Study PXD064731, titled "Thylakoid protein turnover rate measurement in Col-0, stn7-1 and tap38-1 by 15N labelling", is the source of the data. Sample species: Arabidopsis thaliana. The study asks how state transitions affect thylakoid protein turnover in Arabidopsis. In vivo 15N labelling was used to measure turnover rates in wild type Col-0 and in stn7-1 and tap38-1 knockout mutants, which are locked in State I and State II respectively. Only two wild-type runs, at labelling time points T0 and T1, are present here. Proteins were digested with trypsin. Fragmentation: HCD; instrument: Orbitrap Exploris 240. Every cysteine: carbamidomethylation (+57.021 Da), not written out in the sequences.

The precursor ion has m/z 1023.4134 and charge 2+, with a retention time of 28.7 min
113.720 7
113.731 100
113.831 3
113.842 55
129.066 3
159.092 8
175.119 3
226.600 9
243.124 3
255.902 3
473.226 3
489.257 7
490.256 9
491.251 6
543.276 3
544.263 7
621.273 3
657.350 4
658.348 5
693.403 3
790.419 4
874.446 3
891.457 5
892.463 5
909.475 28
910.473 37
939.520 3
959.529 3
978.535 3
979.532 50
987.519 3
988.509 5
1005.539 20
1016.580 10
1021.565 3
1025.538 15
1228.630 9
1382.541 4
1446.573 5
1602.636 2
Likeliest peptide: GAEWGVGDCSTTGM[Oxidation]TDEEK, probability 60%
Matched peaks:
129.07 b2
159.09 W immonium
621.27 y5
1382.54 y13-CH4SO
1602.64 y15